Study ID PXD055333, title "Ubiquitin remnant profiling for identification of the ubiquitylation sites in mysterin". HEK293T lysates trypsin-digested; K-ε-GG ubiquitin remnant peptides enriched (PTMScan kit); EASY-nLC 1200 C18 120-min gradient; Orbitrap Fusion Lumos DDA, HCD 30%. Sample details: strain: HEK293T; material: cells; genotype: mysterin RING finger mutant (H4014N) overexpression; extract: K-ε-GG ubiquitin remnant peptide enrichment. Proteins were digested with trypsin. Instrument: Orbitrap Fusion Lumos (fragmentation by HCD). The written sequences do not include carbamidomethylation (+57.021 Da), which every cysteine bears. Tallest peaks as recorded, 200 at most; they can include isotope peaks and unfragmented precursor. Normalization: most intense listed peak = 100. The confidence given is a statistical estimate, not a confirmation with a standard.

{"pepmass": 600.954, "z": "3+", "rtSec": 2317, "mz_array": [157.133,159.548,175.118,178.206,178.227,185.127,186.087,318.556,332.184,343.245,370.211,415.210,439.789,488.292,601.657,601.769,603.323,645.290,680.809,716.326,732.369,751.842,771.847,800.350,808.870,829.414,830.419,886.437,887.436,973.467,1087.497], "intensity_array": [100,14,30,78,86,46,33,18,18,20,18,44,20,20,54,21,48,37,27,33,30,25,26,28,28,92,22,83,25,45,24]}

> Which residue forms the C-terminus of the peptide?
Arginine (R)

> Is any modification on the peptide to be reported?
Yes: a diglycine remnant of ubiquitin on K16.

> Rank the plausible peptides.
{"ALGQAASDNSGPEDAK(gg)R": 0.99}

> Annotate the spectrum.
157.133  a2
175.118  y1
185.127  b2
186.087  int GQ
370.211  b4
415.210  y6++
488.292  y3
603.323  y4
645.290  y11++
680.809  y12++
716.326  y13++
732.369  y5
771.847  y14-NH3++
800.350  y15-NH3++
808.870  y15++
829.414  y6
830.419  y6 13C
886.437  y7
887.436  y7 13C
973.467  y8
1087.497  y9

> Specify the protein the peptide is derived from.
BOS complex subunit NOMO1 (NOMO1, Q15155), residues 1196 to 1212 (shared; other genes: 2).